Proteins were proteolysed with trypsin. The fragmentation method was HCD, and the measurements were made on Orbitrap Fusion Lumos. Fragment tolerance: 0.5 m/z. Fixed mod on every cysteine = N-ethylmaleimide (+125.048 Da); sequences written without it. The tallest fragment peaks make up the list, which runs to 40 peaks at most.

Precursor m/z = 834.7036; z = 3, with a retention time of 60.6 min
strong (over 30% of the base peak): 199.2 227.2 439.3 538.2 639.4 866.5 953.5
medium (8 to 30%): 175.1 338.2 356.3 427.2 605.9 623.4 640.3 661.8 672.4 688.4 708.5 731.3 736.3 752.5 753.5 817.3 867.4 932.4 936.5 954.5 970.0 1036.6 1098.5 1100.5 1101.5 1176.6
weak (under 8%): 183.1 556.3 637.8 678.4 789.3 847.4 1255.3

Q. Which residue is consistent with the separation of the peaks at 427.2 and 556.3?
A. Observed 129.1, residue mass 129.0, matched to glutamate (E).

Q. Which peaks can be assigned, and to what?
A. 175.1 [y1] | 338.2 [y2] | 439.3 [y3] | 538.2 [y4] | 639.4 [y5] | 752.5 [y6] | 866.5 [y7] | 953.5 [y8] | 1100.5 [y9] | 227.2 [b2] | 356.3 [b3] | 427.2 [b4] | 556.3 [b5] | 932.4 [b8] | 637.8 [b10^2] | 936.5 [y8-17] | 605.9 [y10-18^2] | 199.2 [a2] | 640.3 [y5+i] | 753.5 [y6+i] | 867.4 [y7+i] | 954.5 [y8+i] | 1101.5 [y9+i]

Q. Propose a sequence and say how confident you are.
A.
* LIEAEDNM(ox)NCQM(ox)SNITVTYR	0.99

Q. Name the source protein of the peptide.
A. Small nuclear ribonucleoprotein Sm D3 (SNRPD3, P62318, Homo sapiens), residues 32 to 51; the same sequence is also encoded elsewhere (other genes: 1).

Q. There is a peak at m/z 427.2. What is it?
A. That's b4 at m/z 427.2, in other words the first 4 residues (LIEA), charge 1+.

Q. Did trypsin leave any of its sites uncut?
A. Zero missed sites.

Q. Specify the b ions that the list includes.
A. b2, b3, b4, b5, b8 and b10.